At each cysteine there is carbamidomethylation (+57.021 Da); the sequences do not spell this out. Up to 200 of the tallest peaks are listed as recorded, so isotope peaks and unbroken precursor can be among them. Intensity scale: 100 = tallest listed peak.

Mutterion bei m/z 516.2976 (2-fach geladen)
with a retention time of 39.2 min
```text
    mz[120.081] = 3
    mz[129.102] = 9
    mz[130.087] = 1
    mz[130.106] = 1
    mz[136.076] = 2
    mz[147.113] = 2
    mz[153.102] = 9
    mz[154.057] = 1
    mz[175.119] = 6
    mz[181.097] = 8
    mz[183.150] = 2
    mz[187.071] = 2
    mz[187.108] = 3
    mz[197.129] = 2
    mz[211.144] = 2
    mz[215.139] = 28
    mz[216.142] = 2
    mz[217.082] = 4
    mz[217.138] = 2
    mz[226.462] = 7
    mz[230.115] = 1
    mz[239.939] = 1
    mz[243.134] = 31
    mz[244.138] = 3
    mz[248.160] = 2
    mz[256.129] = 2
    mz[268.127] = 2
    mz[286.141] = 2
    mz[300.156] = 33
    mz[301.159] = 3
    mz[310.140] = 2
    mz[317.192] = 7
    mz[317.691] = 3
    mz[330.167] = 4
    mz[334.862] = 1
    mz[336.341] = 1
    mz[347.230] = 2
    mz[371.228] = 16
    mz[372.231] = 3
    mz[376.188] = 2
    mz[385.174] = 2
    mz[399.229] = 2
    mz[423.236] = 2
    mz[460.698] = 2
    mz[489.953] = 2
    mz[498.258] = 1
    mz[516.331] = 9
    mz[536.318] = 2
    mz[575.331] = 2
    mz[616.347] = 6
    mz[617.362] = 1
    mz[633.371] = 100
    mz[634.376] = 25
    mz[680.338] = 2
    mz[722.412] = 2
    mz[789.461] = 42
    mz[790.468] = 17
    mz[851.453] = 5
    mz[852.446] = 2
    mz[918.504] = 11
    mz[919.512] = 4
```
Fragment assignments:
mz,ion
120.081,immonium F
175.119,y1
183.150,int. PL-28
187.071,int. EG
197.129,int. VP
211.144,int. PL
215.139,a2
216.142,a2 iso1
243.134,b2
244.138,b2 iso1
268.127,int. EGV-18
286.141,int. EGV
300.156,b3
301.159,b3 iso1
317.192,y5^2
317.691,y5^2 iso1
423.236,y3
536.318,y4
616.347,y5-17
633.371,y5
634.376,y5 iso1
789.461,y7
790.468,y7 iso1
918.504,y8
919.512,y8 iso1
Match: LEGVPLTFR, probability 0.99
PTMs: none | Molecular formula: C48H78N12O13 | Monoisotopic mass: 1030.5811 Da | Precursor error: -0.5 ppm | Matched intensity: 74% | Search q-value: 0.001 | Observed mass: 1030.581 Da | Residues whose order the peaks leave open: T7-F8

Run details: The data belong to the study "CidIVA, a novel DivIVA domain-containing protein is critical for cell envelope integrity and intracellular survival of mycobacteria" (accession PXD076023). Sample details: organism: Mycobacterium smegmatis; material: cell lysate immunoprecipitate; treatment: anti-FLAG pull-down; time: 12 h growth. Proteolysis was carried out with trypsin. Instrument: orbitrap; fragmentation: HCD.